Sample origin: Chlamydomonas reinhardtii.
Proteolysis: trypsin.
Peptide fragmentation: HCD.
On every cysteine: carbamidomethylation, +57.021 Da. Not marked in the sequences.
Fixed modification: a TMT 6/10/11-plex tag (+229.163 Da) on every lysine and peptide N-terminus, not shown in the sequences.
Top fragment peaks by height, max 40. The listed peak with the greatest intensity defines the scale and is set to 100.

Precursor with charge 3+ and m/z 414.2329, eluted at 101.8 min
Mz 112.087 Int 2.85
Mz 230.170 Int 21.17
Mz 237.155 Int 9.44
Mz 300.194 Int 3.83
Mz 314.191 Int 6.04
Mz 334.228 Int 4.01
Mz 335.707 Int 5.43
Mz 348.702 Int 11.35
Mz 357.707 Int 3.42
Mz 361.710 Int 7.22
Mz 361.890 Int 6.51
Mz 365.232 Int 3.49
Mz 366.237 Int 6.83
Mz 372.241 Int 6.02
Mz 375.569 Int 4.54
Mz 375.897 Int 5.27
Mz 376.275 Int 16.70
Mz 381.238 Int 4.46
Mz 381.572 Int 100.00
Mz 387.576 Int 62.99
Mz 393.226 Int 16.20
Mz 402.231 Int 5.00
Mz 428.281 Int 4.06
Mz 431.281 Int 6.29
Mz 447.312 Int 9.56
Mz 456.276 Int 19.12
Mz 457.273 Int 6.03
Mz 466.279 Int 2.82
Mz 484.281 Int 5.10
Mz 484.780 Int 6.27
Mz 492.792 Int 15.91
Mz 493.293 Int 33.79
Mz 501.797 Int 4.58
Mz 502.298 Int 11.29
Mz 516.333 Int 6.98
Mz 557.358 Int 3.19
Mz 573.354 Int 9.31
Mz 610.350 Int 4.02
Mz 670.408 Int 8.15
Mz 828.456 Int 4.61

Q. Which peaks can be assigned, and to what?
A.
376.275 → y1
447.312 → y2
237.155 → b2^2+
314.191 → b4^2+
516.333 → y3-H3PO4
573.354 → y4-H3PO4
670.408 → y5-H3PO4
335.707 → y5-H3PO4^2+
456.276 → b2-NH3
610.350 → b4-NH3
348.702 → b5-H3PO4^2+
381.572 → prec-H3PO4^3+
112.087 → imm R-NH3
230.170 → whole tag

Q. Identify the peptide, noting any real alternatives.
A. SRPGS(ph)AK (99%)

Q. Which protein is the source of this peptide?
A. EF-hand domain-containing protein (CHLRE_09g399215v5, A0A2K3DEV8), residues 1093 to 1099 (shared; other genes: 1).